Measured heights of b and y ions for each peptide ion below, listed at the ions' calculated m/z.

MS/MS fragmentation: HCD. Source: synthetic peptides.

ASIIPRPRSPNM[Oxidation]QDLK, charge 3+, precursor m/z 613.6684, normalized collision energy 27
147.113 110 y1
159.076 20 b2
260.197 360 y2
272.160 20 b3
601.303 10 y10++
727.880 40 y12++
784.422 20 y13++
790.404 999 b14++
840.964 20 y14++
846.946 160 b15++
884.480 20 y15++

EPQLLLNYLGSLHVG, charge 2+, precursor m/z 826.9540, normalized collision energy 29
227.103 41 b2
312.167 428 y3
355.161 122 b3
425.251 102 y4
468.245 204 b4
512.283 122 y5
569.304 510 y6
581.329 184 b5
682.388 306 y7
694.413 122 b6
713.906 41 y13++
739.904 41 b13++
762.433 122 y14++
808.456 41 b7
845.452 306 y8
959.495 714 y9
1072.579 999 y10
1185.663 469 y11
1298.747 143 y12
1426.805 41 y13

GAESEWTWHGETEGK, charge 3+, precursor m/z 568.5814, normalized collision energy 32
129.066 779 b2
147.113 210 y1
204.134 719 y2
258.108 160 b3
333.177 120 y3
345.140 80 b4
379.177 270 y7++
434.225 300 y4
472.217 270 y8++
522.741 609 y9++
563.267 60 y5
615.781 869 y10++
620.289 999 y6
680.302 210 y11++
723.818 829 y12++
757.348 969 y7
788.339 300 y13++
943.427 629 y8
1044.474 440 y9
1230.554 160 y10

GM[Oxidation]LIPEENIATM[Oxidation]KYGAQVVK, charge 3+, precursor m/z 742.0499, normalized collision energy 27
205.064 210 b2
246.181 10 y2
318.148 410 b3
431.232 100 b4
719.890 10 y13++
784.411 20 y14++
848.932 20 y15++
897.459 999 y16++
954.001 90 y17++
1010.543 60 y18++
1140.608 10 y10
1211.645 20 y11

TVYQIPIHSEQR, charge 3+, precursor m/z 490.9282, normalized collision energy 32
175.119 70 y1
201.123 180 b2
303.178 80 y2
328.659 150 y5++
385.201 20 y6++
432.220 20 y3
433.728 380 y7++
490.270 210 y8++
519.252 150 y4
554.299 30 y9++
635.831 110 y10++
656.311 200 y5
769.395 70 y6
866.448 999 y7
979.532 130 y8